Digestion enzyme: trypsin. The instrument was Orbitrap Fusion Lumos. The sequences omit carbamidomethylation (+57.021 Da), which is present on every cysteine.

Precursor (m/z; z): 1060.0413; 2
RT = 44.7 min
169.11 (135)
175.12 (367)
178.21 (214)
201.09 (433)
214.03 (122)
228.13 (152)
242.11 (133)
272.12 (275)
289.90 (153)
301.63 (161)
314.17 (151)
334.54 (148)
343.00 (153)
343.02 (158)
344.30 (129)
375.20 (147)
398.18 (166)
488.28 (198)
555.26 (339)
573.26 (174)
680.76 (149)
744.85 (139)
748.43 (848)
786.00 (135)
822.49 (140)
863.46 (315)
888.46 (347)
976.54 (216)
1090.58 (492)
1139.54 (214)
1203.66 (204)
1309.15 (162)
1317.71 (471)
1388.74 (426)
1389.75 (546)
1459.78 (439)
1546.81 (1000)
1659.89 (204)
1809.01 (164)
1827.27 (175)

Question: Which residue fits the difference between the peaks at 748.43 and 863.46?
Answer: The interval measures 115.03 and matches aspartate (D), residue mass 115.03.

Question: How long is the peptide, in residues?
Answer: Number of residues: 20.

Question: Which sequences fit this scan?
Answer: AEASTISAANLNLDFILAER
Chance of being right: 0.90

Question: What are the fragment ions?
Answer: [(175.12, "y1"), (201.09, "b2"), (228.13, "int NL"), (272.12, "b3"), (314.17, "int LAE"), (375.20, "y3"), (488.28, "y4"), (748.43, "y6"), (863.46, "y7"), (976.54, "y8"), (1090.58, "y9"), (1203.66, "y10"), (1317.71, "y11"), (1388.74, "y12"), (1389.75, "y12 iso1"), (1459.78, "y13"), (1546.81, "y14"), (1659.89, "y15")]

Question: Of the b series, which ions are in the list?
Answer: b2 and b3.

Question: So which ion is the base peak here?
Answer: The ion y14 gives the peak at m/z 1546.81; it corresponds to the last 14 residues (SAANLNLDFILAER), charge 1+.

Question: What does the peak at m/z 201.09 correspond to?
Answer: The peak at m/z 201.09 comes from b2, that is, the first 2 residues (AE), charge 1+.

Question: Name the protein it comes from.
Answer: RagB/SusD domain protein (Fjoh_1406, A5FK32), residues 450 to 469.